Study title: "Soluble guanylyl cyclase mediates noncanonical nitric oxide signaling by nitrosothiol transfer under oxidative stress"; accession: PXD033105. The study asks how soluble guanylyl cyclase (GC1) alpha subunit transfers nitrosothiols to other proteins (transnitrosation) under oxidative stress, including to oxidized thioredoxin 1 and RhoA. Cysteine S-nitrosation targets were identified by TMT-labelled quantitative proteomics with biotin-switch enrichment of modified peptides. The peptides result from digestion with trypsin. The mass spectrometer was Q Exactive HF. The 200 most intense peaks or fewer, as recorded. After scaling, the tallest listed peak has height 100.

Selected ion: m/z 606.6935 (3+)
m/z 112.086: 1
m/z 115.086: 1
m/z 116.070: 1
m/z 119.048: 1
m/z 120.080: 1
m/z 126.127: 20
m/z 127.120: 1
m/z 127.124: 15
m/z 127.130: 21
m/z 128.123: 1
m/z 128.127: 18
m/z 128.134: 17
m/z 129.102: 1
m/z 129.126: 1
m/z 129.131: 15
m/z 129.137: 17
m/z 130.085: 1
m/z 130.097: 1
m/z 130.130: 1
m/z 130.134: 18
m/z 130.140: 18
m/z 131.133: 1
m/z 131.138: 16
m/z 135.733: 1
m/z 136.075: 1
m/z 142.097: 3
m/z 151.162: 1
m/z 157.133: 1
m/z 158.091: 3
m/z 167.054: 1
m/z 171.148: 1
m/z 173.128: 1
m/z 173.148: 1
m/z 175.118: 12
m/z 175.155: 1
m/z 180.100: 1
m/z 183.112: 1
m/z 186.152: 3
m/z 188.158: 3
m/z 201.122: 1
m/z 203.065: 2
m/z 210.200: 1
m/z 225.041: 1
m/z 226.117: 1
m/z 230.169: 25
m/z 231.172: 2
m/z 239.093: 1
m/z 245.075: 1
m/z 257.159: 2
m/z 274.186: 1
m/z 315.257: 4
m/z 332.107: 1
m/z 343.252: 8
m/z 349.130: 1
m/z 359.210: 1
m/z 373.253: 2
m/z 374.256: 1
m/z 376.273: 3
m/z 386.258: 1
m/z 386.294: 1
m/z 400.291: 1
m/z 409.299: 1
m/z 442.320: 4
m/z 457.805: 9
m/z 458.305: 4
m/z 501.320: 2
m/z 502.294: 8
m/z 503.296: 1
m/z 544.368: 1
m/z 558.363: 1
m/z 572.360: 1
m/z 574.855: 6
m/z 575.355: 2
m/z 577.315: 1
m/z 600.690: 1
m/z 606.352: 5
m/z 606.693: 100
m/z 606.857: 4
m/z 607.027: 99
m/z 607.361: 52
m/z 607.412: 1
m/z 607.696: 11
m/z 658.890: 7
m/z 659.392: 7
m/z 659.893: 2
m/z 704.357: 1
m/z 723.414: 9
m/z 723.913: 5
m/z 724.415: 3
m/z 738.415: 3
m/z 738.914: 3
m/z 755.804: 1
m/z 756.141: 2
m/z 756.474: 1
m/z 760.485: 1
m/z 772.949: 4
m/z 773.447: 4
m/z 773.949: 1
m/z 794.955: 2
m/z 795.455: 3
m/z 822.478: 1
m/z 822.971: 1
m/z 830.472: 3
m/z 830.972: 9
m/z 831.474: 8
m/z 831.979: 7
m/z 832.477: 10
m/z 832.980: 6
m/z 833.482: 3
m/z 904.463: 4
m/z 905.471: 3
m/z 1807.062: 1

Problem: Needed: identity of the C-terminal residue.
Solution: Arginine, written R.

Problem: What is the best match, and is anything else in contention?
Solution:
#1 [+229.1629]-IVK[+229.1629]DSLSDEVVR, probability 99%

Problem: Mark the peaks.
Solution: 112.086: imm. R-NH3, 126.127: tag reporter, 127.120: tag reporter, 127.124: tag reporter, 127.130: tag reporter, 128.123: tag reporter, 128.127: tag reporter, 128.134: tag reporter, 129.126: tag reporter, 129.131: tag reporter, 129.137: tag reporter, 130.130: tag reporter, 130.134: tag reporter, 130.140: tag reporter, 131.133: tag reporter, 131.138: tag reporter, 158.091: y1-NH3+, 173.128: internal SL-CO, 175.118: y1+, 183.112: internal SL-H2O, 201.122: internal SL, 203.065: internal DS, 230.169: intact tag, 231.172: intact tag iso1, 245.075: internal DE, 257.159: y2-NH3+, 274.186: y2+, 315.257: a1+, 332.107: internal SDE, 343.252: b1+, 373.253: y3+, 374.256: y3+ iso1, 400.291: b3++, 442.320: b2+, 457.805: b4++, 458.305: b4++ iso1, 501.320: b5++, 502.294: y4+, 503.296: y4+ iso1, 572.360: internal VK[+229.1629]D, 600.690: precursor-H2O+++, 606.693: precursor+++, 607.027: precursor+++ iso1, 607.361: precursor+++ iso2, 607.696: precursor+++ iso3, 658.890: b8++, 659.392: internal VK[+229.1629]DS, 704.357: y6+, 723.414: b9++, 723.913: b9++ iso1, 724.415: b9++ iso2, 738.415: y11++, 738.914: y11++ iso1, 772.949: b10++, 773.447: b10++ iso1, 773.949: b10++ iso2, 822.478: b11++, 904.463: y8+, 905.471: y8+ iso1

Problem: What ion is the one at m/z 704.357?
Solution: Peak at m/z 704.357, assigned y6+: the last 6 residues (SDEVVR), charge 1+.

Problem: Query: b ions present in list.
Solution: b1, b2, b3, b4, b5, b8, b9, b10 and b11.

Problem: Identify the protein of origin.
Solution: Hydroxysteroid dehydrogenase-like protein 2 (Hsdl2, Q2TPA8, Mus musculus), residues 388 to 399; number of other genes with the same peptide: 1.